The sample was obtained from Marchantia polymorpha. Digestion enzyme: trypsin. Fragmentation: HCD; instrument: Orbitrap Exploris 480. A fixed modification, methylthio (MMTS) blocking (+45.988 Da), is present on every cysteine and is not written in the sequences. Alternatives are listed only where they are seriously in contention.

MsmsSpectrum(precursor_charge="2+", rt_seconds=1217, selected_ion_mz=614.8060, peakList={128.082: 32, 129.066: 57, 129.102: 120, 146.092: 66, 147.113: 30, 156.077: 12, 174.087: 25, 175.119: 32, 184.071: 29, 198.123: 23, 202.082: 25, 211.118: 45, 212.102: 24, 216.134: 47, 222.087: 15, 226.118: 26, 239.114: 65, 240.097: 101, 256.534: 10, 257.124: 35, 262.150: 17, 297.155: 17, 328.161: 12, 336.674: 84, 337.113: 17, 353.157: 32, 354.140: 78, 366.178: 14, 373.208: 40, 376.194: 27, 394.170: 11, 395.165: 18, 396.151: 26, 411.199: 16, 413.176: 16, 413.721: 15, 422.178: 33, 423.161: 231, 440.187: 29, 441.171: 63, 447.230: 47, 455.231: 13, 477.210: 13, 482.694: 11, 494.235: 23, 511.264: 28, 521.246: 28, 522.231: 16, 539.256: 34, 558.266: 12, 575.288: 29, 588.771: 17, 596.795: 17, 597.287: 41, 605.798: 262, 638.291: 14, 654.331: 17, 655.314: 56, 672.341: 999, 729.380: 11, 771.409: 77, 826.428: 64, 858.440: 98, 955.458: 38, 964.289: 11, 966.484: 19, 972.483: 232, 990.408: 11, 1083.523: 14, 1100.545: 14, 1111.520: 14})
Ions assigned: 175.12 -> y1+ +R; 262.15 -> y2+ +S; 376.19 -> y3+ +N; 447.23 -> y4+ +A; 575.29 -> y5+ +Q; 672.34 -> y6+ +P; 336.67 -> y6++; 771.41 -> y7+ +V; 858.44 -> y8+ +S; 972.48 -> y9+ +N; 1100.55 -> y10+ +Q; 257.12 -> b2+ +QQ; 558.27 -> y5-NH3+; 655.31 -> y6-NH3+; 328.16 -> y6-NH3++; 955.46 -> y9-NH3+; 1083.52 -> y10-NH3+; 239.11 -> b2-H2O+; 240.10 -> b2-NH3+; 353.16 -> b3-H2O+; 354.14 -> b3-NH3+; 440.19 -> b4-H2O+; 441.17 -> b4-NH3+; 539.26 -> b5-H2O+; 605.80 -> prec-H2O++; 174.09 -> int(NS-CO); 184.07 -> int(NS-H2O); 198.12 -> int(PQ-CO); 202.08 -> int(NS); 226.12 -> int(PQ); 297.16 -> int(PQA); 411.20 -> int(PQAN)
First choice: QQNSVPQANSR 99%
Mods: none | Chemical formula: C48H81N19O19 | Calculated mass: 1227.5956 Da | Precursor error: +1.5 ppm | Explained intensity: 68% | Cleavages seen: 10 of 10 | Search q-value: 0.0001 | Residues whose order the peaks leave open: none